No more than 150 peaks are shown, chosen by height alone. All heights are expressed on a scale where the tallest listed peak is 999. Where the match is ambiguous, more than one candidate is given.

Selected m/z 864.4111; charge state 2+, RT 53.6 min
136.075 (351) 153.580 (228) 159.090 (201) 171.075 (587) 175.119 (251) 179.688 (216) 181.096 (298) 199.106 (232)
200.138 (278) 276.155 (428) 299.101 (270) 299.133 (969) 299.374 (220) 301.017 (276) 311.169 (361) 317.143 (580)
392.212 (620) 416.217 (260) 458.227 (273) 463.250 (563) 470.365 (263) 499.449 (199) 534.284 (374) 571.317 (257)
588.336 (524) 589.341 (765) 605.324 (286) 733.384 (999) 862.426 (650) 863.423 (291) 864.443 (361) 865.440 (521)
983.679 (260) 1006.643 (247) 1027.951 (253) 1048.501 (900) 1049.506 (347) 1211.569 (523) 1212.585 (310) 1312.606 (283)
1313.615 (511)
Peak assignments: 392.212 y4, 463.250 y5, 534.284 y6, 605.324 y7, 733.384 y9, 862.426 y10, 1048.501 y11, 1211.569 y12, 1312.606 y13, 317.143 b3, 416.217 b4, 171.075 b2-H2O, 299.133 b3-H2O, 136.075 Imm-Y, 159.090 Imm-W, 863.423 y10 isotope, 1049.506 y11 isotope
Top candidate: STQVTYWEGAAAASGTK
P(correct): 99%
Formula: C75H114N20O27
Calculated mass: 1726.8162 Da
Mass error: -5.0 ppm
Bond coverage: 10 of 16
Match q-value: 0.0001
Protein: AttH domain-containing protein (NITMOv2_0465, A0A0K2G7H1)

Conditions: Biological source: Nitrospira moscoviensis. Conditions of this sample: run type: fraction series; strain: M-1; genome: NZ_CP011801.1; material: cells; medium: NOB mineral salts medium with nitrite; setting: membrane bioreactor, steady state; extract: soluble protein fraction, high pH reversed-phase fractionated; fraction: high pH fraction 4. The protein sample was treated with trypsin for digestion. The peptides were measured on Q Exactive.